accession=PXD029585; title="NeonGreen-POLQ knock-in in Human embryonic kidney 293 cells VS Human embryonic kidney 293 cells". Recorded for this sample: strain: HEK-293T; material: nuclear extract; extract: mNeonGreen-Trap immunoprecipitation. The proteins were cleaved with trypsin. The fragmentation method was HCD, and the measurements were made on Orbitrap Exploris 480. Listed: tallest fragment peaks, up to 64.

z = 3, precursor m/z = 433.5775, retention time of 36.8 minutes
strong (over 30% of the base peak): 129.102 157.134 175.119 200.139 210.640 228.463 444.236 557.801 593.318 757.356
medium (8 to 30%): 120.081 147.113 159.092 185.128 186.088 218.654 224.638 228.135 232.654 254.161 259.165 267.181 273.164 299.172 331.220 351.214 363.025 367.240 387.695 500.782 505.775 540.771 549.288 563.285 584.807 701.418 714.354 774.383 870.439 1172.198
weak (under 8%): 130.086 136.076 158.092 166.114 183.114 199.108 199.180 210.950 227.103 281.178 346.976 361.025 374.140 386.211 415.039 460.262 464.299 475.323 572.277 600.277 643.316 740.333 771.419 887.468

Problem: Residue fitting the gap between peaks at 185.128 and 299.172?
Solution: The gap equals 114.044 and corresponds to asparagine (N), which has a residue mass of 114.043.

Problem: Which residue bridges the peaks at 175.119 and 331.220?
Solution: It works out to 156.101, which fits arginine (R) (residue mass 156.101).

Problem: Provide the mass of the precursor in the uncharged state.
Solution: It is 1297.711 Da, since (m/z − 1.00728) × 3 gives that value.

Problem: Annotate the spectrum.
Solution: 557.80 is y9 2+, 593.32 is y10 2+, 157.13 is a2, 175.12 is y1, 200.14 is int. NL-CO, 444.24 is y7 2+, 757.36 is y6-NH3, 186.09 is int. AN, 185.13 is b2, 299.17 is b3, 500.78 is y8 2+, 228.14 is int. NL, 584.81 is y10-NH3 2+, 774.38 is y6, 331.22 is y2, 387.70 is y6 2+, 549.29 is y9-NH3 2+, 870.44 is y7-NH3, 887.47 is y7, 166.11 is y2 2+, 572.28 is y4-NH3, 643.32 is y5-NH3, 460.26 is y3, 158.09 is y1-NH3

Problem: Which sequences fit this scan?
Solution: LANLINAEERR 0.99

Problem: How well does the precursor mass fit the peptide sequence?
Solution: The computed m/z is 433.5774; the error is therefore +0.3 ppm.

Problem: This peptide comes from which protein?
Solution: DNA mismatch repair protein Msh6 (MSH6, P52701), residues 1015 to 1025.

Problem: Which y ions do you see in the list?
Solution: y1, y2, y3, y6, y7, y8, y9 and y10.

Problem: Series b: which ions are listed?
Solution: b2 and b3.